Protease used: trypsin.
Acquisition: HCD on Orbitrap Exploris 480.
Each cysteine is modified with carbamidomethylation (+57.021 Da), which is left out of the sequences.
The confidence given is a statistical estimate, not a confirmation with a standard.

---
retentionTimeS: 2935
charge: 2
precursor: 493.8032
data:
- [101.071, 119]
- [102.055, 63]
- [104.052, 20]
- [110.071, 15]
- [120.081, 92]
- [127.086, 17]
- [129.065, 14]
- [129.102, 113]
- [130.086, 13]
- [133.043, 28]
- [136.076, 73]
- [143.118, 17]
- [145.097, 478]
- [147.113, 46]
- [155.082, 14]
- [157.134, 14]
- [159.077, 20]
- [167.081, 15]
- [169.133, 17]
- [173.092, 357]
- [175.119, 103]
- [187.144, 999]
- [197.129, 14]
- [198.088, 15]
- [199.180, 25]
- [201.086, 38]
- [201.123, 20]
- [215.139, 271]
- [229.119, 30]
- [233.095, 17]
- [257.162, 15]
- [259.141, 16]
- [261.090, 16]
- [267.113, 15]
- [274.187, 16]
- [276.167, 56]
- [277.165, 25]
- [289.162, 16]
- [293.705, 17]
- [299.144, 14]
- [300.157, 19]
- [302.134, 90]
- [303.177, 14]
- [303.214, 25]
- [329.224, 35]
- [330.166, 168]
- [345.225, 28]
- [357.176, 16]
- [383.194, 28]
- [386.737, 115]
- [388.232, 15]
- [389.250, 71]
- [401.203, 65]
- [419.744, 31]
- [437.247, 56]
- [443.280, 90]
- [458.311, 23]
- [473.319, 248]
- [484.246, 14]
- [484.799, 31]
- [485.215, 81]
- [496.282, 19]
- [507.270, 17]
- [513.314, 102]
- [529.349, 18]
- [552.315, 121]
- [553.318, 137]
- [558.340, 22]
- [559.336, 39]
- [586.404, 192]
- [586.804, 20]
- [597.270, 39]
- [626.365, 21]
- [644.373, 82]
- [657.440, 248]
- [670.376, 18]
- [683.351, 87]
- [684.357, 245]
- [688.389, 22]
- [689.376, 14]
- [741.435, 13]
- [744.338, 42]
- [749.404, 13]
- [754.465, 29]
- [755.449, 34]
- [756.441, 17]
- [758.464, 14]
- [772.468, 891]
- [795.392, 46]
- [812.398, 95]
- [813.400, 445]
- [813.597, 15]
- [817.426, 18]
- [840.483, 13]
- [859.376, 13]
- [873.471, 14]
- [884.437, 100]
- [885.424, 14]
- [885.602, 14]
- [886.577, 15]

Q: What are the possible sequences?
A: TLDALGLRK (confident, 99%)

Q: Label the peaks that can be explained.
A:
- 187.144: a2
- 772.468: y7
- 215.139: b2
- 657.440: y6
- 473.319: y4
- 586.404: y5
- 330.166: b3
- 386.737: y7^2+
- 129.102: y1-H2O
- 443.280: y8^2+
- 401.203: b4
- 147.113: y1
- 329.224: y6^2+
- 484.799: prec-H2O^2+
- 229.119: int(LD)
- 383.194: b4-H2O
- 303.214: y2
- 201.123: int(LD-CO)
- 300.157: int(LDA)
- 496.282: b5-H2O
- 293.705: y5^2+
- 357.176: int(DALG)
- 197.129: b2-H2O
- 130.086: y1-NH3
Probably co-isolated: TAEMYLTR, charge 2, m/z 492.74; its peaks: b2 173.092, y1 175.119, y2 276.167, b3 302.134, y3 389.250, y4 552.315, y5 683.351, y6 812.398